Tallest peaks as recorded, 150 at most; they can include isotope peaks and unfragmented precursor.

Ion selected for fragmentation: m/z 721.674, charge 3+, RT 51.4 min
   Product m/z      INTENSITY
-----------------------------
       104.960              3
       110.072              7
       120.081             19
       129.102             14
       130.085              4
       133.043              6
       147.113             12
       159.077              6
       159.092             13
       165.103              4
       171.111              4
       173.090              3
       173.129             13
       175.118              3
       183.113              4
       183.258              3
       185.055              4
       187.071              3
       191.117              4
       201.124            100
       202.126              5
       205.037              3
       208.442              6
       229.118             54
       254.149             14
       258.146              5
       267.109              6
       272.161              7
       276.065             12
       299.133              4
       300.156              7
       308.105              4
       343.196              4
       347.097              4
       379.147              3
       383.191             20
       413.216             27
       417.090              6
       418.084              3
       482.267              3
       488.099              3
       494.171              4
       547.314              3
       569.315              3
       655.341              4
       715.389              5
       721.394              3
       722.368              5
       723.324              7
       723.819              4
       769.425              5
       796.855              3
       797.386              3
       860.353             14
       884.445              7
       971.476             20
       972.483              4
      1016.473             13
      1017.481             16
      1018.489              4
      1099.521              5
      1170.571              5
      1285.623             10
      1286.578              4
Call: DLATVAFC[Carbamidomethyl]DAQSTQEIHEK
Match probability: 99%
Alternative assignments: nothing close
Mods: carbamidomethylation on C8
Molecular formula: C91H143N25O34S
Intensity explained: 70%
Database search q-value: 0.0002
Source protein: C-terminal-binding protein 2 (CTBP2, P56545)
Position in protein: 53-71
Neutral mass: 2162.000 Da
Explained peaks: 110.072: immonium H | 120.081: immonium F | 129.102: y1-H2O | 130.085: y1-NH3 | 133.043: immonium C(cam) | 147.113: y1 | 159.077: int DA-CO | 171.111: int VA | 173.090: int AT | 187.071: int DA | 201.124: a2 | 202.126: a2 13C | 229.118: b2 | 258.146: y2-H2O | 267.109: int HE | 272.161: a3 | 276.065: int C[Carbamidomethyl]D | 300.156: b3 | 308.105: int FC[Carbamidomethyl] | 343.196: int ATVA | 379.147: int AFC[Carbamidomethyl] | 383.191: b4-H2O | 413.216: y3 | 482.267: b5-H2O | 494.171: int AFC[Carbamidomethyl]D | 655.341: y5 | 723.324: y12++ | 723.819: y12++ 13C | 796.855: y13++ | 884.445: y7 | 971.476: y8 | 972.483: y8 13C | 1099.521: y9 | 1170.571: y10 | 1285.623: y11

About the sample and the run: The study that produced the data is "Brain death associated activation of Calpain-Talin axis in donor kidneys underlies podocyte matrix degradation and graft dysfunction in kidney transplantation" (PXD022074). The sample under study is from Homo sapiens. The protease here was trypsin. Analysis was carried out on Q Exactive HF.